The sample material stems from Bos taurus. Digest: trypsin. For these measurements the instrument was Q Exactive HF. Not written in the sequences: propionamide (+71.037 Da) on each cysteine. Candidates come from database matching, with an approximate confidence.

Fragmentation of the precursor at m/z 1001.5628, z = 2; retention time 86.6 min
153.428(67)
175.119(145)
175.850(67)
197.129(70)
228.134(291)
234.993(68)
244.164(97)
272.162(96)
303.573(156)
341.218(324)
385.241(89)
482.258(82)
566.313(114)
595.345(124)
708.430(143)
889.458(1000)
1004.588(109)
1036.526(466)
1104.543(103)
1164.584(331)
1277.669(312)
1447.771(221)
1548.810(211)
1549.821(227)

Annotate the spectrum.
y1 +R at 175.119, y4 +LMF at 566.313, y7 +PPE at 889.458, y8 +F at 1036.526, y9 +Q at 1164.584, y10 +L at 1277.669, y12 +GL at 1447.771, y13 +T at 1548.810, b2 +LN at 228.134, b3 +L at 341.218, b6-NH3 at 595.345, b7-NH3 at 708.430, internal LTG at 272.162, internal LLTG at 385.241, y13 isotope at 1549.821

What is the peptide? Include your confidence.
LNLLTGLLQFPPELMFR
Match confidence: 0.99